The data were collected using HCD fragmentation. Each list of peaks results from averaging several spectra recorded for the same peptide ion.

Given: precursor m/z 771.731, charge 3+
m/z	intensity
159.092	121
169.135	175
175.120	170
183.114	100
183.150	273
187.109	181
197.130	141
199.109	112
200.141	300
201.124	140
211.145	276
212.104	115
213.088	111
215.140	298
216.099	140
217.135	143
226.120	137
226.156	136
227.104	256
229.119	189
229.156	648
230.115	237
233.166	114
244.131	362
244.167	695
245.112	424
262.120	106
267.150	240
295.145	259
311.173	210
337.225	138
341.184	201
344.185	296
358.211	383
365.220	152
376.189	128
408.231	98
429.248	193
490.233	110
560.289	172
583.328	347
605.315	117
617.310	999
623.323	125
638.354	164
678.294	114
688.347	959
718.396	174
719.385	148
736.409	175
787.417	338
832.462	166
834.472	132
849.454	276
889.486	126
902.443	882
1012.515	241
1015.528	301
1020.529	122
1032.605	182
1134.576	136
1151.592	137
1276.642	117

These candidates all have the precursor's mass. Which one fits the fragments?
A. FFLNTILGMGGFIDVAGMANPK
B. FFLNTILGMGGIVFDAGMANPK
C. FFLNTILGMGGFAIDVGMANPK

A, sequence FFLNTILGMGGFIDVAGMANPK. Looking at matched b and y ions, we get 15 for A, 13 for B and 13 for C.

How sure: near certain
What each peak is: 197.130 (int(TI-H2O)); 201.124 (int(ID-CO)); 212.104 (int(NP)); 215.140 (int(TI)); 216.099 (int(NT)); 226.156 (y2-H2O); 229.119 (int(ID)); 244.167 (y2); 262.120 (int(GGF)); 267.150 (a2); 295.145 (b2); 341.184 (y3-NH3); 358.211 (y3); 376.189 (int(FID)); 408.231 (b3); 429.248 (y4); 560.289 (y5); 605.315 (b5-H2O); 617.310 (y6); 623.323 (b5); 688.347 (y7); 718.396 (b6-H2O); 719.385 (b6-NH3); 736.409 (b6); 787.417 (y8); 832.462 (b7-NH3); 889.486 (b8-NH3); 902.443 (y9); 1015.528 (y10); 1020.529 (b9-NH3); 1134.576 (b11-NH3); 1151.592 (b11); 1276.642 (y13)